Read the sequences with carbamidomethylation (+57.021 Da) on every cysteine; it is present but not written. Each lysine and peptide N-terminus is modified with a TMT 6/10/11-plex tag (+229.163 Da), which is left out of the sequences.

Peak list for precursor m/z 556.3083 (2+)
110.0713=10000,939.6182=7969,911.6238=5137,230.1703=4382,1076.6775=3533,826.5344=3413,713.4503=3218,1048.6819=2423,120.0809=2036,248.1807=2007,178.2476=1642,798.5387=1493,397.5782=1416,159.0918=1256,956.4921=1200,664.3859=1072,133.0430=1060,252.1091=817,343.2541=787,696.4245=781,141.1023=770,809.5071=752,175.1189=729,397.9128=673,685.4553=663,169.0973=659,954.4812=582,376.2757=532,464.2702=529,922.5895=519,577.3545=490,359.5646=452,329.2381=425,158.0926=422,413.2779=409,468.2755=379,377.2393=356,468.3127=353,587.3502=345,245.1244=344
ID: FSLSWSR
Probability correct: 0.85
Lower-ranked matches: none
Chemical formula: C49[13C]4H79N12[15N]O13 | Error: -0.4 ppm | Share of listed intensity explained: 18% | Bonds covered: 5 of 6 | Neutral mass: 1110.602 Da | Order not shown by the fragments: W5-S6
Matched peaks:
175.1189 y1
377.2393 b1
464.2702 b2
577.3545 b3
664.3859 b4
158.0926 y1-NH3
245.1244 y2-NH3
120.0809 imm(F)
159.0918 imm(W)
230.1703 whole tag

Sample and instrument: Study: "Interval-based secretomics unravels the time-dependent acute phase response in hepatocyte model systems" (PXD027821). Source species: Homo sapiens. Experimental condition: material: secretome (cell culture supernatant). Peptides were generated by digestion with trypsin. MS instrument: Q Exactive.